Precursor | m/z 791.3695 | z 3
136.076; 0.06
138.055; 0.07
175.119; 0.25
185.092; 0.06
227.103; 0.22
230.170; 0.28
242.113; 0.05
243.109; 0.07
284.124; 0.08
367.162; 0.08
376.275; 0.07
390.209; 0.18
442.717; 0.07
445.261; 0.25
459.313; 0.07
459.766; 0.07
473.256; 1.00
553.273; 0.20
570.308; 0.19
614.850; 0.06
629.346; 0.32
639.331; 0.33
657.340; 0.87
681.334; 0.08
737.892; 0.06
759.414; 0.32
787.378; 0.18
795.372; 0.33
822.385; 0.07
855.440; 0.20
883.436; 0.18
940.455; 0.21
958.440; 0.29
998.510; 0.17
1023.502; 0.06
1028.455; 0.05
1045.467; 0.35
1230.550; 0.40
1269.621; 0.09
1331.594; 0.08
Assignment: (+229.16)-GGEPSPEGTTGQSYNQYSQR - near certain
Mods: a TMT 6/10/11-plex tag on the N-terminus
Molecular formula: C96[13C]4H151N28[15N]O38
Error: -0.5 ppm
Share of listed intensity explained: 82%
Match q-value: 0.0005
Protein: Fibronectin (FN1, P02751)
Protein's organism: Homo sapiens
Measured neutral mass: 2371.087 Da
Cleavage: one end was not made by the enzyme
Order not fixed by the main ion series: G1-E3, P6-E7, G11-Q12, S18-Q19
What each peak is:
136.076; 0.06 imm. Y
138.055; 0.07 unknown
175.119; 0.25 y1
185.092; 0.06 internal PS
227.103; 0.22 internal EP
230.170; 0.28 whole tag
242.113; 0.05 unknown
243.109; 0.07 internal NQ
284.124; 0.08 internal GEP
367.162; 0.08 unknown
376.275; 0.07 unknown
390.209; 0.18 y3
442.717; 0.07 unknown
445.261; 0.25 a3
459.313; 0.07 unknown
459.766; 0.07 unknown
473.256; 1.00 b3
553.273; 0.20 y4
570.308; 0.19 b4
614.850; 0.06 unknown
629.346; 0.32 a5
639.331; 0.33 b5-H2O
657.340; 0.87 b5
681.334; 0.08 y5
737.892; 0.06 unknown
759.414; 0.32 unknown
787.378; 0.18 unknown
795.372; 0.33 y6
822.385; 0.07 unknown
855.440; 0.20 a7
883.436; 0.18 b7
940.455; 0.21 b8
958.440; 0.29 y7
998.510; 0.17 unknown
1023.502; 0.06 b9-H2O
1028.455; 0.05 unknown
1045.467; 0.35 y8
1230.550; 0.40 y10
1269.621; 0.09 unknown
1331.594; 0.08 y11

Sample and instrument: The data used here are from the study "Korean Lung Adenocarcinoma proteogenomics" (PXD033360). Material from Homo sapiens was analysed. The sample: material: lung tissue; clinical group: never-smoker lung adenocarcinoma without EGFR or ALK alteration; extract: tryptic peptides, high-pH reversed-phase fraction, global proteome; fraction: 10. Protein cleavage by trypsin. For these measurements the instrument was Q Exactive and fragmentation was done by HCD.